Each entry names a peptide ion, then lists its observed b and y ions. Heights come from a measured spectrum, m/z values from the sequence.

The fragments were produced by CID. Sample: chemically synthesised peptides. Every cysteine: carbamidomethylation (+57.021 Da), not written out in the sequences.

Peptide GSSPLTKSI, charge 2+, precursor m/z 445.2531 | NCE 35
(132.102;5.3) y1,
(219.134;21.1) y2,
(232.093;5.3) b3,
(329.146;10.5) b4,
(329.710;94.7) y6(2+),
(347.229;15.8) y3,
(373.226;100.0) y7(2+),
(379.706;15.8) b8(2+),
(416.742;10.5) y8(2+),
(543.277;10.5) b6,
(561.361;10.5) y5,
(658.413;79.0) y6,
(671.372;26.3) b7,
(745.445;15.8) y7,
(758.404;42.1) b8

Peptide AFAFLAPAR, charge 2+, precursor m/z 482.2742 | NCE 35
(175.119;1.0) y1,
(219.113;25.0) b2,
(290.150;20.0) b3,
(337.703;3.0) y6(2+),
(343.209;57.0) y3,
(373.221;9.0) y7(2+),
(414.246;100.0) y4,
(437.218;35.0) b4,
(446.756;8.0) y8(2+),
(527.330;56.0) y5,
(550.302;71.0) b5,
(621.340;51.0) b6,
(674.398;36.0) y6,
(718.392;2.0) b7,
(745.436;44.0) y7,
(789.429;1.0) b8

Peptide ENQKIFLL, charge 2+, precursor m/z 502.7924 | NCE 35
(244.093;3.3) b2,
(245.186;51.7) y2,
(372.151;16.5) b3,
(380.703;15.4) b6(2+),
(381.250;7.7) y6(2+),
(392.254;34.1) y3,
(437.245;100.0) b7(2+),
(438.271;36.3) y7(2+),
(613.330;11.0) b5,
(633.433;14.3) y5,
(760.399;27.5) b6,
(761.492;20.9) y6,
(873.483;40.6) b7,
(875.535;2.2) y7

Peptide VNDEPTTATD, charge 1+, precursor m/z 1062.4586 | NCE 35
(407.177;1.0) y4,
(555.241;2.0) b5,
(605.278;100.0) y6,
(656.289;10.0) b6,
(734.320;4.0) y7,
(757.336;24.0) b7,
(828.373;82.0) b8,
(849.347;7.0) y8,
(929.421;43.0) b9

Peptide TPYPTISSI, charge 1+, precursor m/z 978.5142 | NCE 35
(362.171;8.0) b3,
(419.250;2.0) y4,
(459.224;4.0) b4,
(520.298;1.0) y5,
(560.271;7.0) b5,
(617.350;100.0) y6,
(673.356;38.0) b6,
(760.388;14.0) b7,
(780.414;62.0) y7,
(847.420;9.0) b8,
(877.467;7.0) y8

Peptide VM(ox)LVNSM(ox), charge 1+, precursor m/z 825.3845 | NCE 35
(247.111;14.0) b2,
(253.085;6.0) y2,
(360.195;71.0) b3,
(367.128;50.0) y3,
(459.264;100.0) b4,
(466.197;30.0) y4,
(573.307;90.0) b5,
(579.281;88.0) y5,
(660.339;94.0) b6,
(726.316;15.0) y6

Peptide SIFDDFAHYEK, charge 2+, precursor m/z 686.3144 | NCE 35
(201.123;2.0) b2,
(276.155;2.0) y2,
(348.192;2.0) b3,
(439.219;13.0) y3,
(455.209;5.0) y7(2+),
(463.219;2.0) b4,
(512.722;2.0) y8(2+),
(576.278;13.0) y4,
(578.246;2.0) b5,
(586.256;100.0) y9(2+),
(642.798;4.0) y10(2+),
(647.315;12.0) y5,
(794.383;14.0) y6,
(796.351;2.0) b7,
(909.410;15.0) y7,
(933.410;9.0) b8,
(1024.437;20.0) y8,
(1096.473;4.0) b9,
(1171.505;35.0) y9,
(1225.516;5.0) b10

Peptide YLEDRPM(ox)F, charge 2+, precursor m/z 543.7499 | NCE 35
(277.155;34.0) b2,
(406.197;8.0) b3,
(410.174;11.0) y3,
(461.210;21.0) b7(2+),
(462.218;4.0) y7(2+),
(521.224;5.0) b4,
(566.276;4.0) y4,
(677.325;10.0) b5,
(681.302;21.0) y5,
(810.345;100.0) y6,
(921.413;3.0) b7,
(923.429;4.0) y7

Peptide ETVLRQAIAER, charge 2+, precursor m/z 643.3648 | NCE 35
(231.098;1.0) b2,
(304.162;2.0) y2,
(330.166;2.0) b3,
(344.193;1.0) y6(2+),
(375.199;11.0) y3,
(399.727;2.0) b7(2+),
(422.243;4.0) y7(2+),
(456.269;1.0) b8(2+),
(478.785;5.0) y8(2+),
(488.283;10.0) y4,
(491.788;2.0) b9(2+),
(528.320;6.0) y9(2+),
(556.309;4.0) b10(2+),
(559.320;15.0) y5,
(578.844;100.0) y10(2+),
(599.351;15.0) b5,
(687.378;25.0) y6,
(727.410;4.0) b6,
(798.447;8.0) b7,
(911.531;20.0) b8,
(956.564;1.0) y8,
(982.568;17.0) b9,
(1111.611;42.0) b10

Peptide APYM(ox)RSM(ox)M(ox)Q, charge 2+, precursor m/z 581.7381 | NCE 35
(294.112;14.3) y2,
(332.160;14.3) b3,
(441.147;3.6) y3,
(479.196;3.6) b4,
(497.693;46.4) y7(2+),
(508.704;21.4) b8(2+),
(528.179;10.7) y4,
(546.220;100.0) y8(2+),
(635.297;7.1) b5,
(684.280;10.7) y5,
(831.316;21.4) y6,
(869.364;39.3) b7,
(994.379;17.9) y7,
(1016.400;7.1) b8

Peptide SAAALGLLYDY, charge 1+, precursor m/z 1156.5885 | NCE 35
(414.235;4.0) b5,
(460.171;3.0) y3,
(471.256;8.1) b6,
(573.255;3.0) y4,
(584.340;51.5) b7,
(686.340;6.1) y5,
(697.424;89.9) b8,
(743.361;22.2) y6,
(856.445;28.3) y7,
(860.488;90.9) b9,
(927.482;17.2) y8,
(975.515;100.0) b10,
(998.519;7.1) y9

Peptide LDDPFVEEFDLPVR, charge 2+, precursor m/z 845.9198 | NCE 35
(344.145;8.0) b3,
(371.240;46.0) y3,
(441.198;2.0) b4,
(484.324;36.0) y4,
(588.266;11.0) b5,
(599.351;22.0) y5,
(625.824;1.0) y10(2+),
(674.351;90.0) y11(2+),
(687.335;47.0) b6,
(731.864;39.0) y12(2+),
(746.420;31.0) y6,
(789.378;2.0) y13(2+),
(816.377;22.0) b7,
(875.462;45.0) y7,
(945.420;20.0) b8,
(1004.505;100.0) y8,
(1092.488;18.0) b9,
(1103.573;29.0) y9,
(1207.515;23.0) b10,
(1250.642;7.0) y10,
(1320.599;36.0) b11,
(1347.694;16.0) y11,
(1462.721;3.0) y12,
(1516.721;4.0) b13